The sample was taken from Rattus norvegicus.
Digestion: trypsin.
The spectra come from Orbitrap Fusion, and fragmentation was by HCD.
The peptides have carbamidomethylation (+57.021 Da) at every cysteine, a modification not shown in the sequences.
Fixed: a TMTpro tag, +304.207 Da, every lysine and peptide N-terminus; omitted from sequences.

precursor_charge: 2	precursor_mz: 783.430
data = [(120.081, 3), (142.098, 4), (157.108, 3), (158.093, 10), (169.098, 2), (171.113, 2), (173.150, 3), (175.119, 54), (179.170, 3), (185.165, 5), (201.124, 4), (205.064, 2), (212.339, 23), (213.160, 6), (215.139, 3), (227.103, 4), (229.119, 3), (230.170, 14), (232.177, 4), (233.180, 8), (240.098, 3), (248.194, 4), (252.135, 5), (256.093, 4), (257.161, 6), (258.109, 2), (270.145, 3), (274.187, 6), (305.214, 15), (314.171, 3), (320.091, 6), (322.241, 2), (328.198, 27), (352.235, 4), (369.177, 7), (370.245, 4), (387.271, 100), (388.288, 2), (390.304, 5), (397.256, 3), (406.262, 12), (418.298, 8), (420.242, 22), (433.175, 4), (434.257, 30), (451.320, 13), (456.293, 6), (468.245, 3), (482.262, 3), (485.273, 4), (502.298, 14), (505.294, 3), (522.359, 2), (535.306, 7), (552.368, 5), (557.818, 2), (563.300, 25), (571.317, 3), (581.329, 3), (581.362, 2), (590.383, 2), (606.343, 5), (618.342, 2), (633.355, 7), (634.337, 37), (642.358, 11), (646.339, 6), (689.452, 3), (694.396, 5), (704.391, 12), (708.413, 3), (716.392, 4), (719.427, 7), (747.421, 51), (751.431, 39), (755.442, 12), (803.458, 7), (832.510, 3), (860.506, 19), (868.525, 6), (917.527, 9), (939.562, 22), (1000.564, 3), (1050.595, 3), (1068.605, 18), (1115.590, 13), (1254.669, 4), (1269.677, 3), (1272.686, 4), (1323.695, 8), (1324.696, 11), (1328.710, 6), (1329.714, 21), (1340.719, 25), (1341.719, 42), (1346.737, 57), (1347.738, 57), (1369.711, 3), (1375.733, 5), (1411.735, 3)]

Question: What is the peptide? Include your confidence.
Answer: EEALLGM(+15.99)DLVR
Estimated probability: 0.99

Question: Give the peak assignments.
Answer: y1-H2O+ 157.108 | y1-NH3+ 158.093 | y1+ 175.119 | y2-NH3+ 257.161 | y2+ 274.187 | whole tag 305.214 | int(EAL) 314.171 | int(GM(+15.99)D) 320.091 | y3-NH3+ 370.245 | y3+ 387.271 | a1+ 406.262 | int(LGM(+15.99)D) 433.175 | b1+ 434.257 | y4-NH3+ 485.273 | y4+ 502.298 | a2+ 535.306 | b2+ 563.300 | a3+ 606.343 | b3+ 634.337 | y6-CH4SO+ 642.358 | a4+ 719.427 | b4+ 747.421 | parent-CH4SO++ 751.431 | y7-CH4SO+ 755.442 | a5+ 832.510 | b5+ 860.506 | y8-CH4SO+ 868.525 | b6+ 917.527 | y9-CH4SO+ 939.562 | b7-CH4SO+ 1000.564 | y10-CH4SO+ 1068.605 | b8-CH4SO+ 1115.590

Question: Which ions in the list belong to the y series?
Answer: y1, y2, y3 and y4.

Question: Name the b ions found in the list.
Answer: b1, b2, b3, b4, b5 and b6.

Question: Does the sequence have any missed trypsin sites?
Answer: No site was missed.

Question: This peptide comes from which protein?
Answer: Secernin 3 (Scrn3, A0A0G2K189), residues 104 to 114.